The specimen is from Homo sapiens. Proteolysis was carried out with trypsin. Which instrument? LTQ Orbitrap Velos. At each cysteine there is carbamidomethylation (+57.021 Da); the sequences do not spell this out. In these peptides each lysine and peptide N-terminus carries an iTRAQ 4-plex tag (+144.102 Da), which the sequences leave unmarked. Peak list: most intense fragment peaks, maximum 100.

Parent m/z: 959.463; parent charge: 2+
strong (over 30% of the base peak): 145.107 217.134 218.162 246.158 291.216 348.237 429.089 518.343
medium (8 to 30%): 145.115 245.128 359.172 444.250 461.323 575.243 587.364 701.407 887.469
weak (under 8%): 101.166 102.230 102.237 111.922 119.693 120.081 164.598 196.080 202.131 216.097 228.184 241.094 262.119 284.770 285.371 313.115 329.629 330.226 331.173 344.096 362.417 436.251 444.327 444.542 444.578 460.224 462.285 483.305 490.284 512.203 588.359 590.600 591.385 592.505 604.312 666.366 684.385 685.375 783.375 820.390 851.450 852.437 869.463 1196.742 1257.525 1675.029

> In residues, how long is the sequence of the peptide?
It has 15 residues.

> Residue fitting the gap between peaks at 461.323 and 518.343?
The match is glycine (G): gap 57.020, residue mass 57.021.

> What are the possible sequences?
TPFNTDLGENS[+79.9663]GIGK
Estimated probability: 99%

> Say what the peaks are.
immonium F: 120.081
intact tag: 145.107
internal-NT: 216.097
internal-PF-CO: 217.134
a1: 218.162
internal-PF: 245.128
b1: 246.158
internal-FN: 262.119
y1: 291.216
y2-H2O: 330.226
y2: 348.237
internal-PFN: 359.172
internal-PFNT: 460.224
y3: 461.323
a3: 462.285
b3: 490.284
y4: 518.343
internal-PFNTD: 575.243
y5-H3PO4: 587.364
y5-H3PO4 isotope: 588.359
b4: 604.312
y6-H3PO4: 701.407
b6: 820.390
y8-H3PO4: 887.469

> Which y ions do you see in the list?
y1, y2, y3 and y4.

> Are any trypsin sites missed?
Missed cleavages: none.

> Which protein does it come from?
Mis18-binding protein 1 (MIS18BP1, Q6P0N0), residues 1094 to 1108.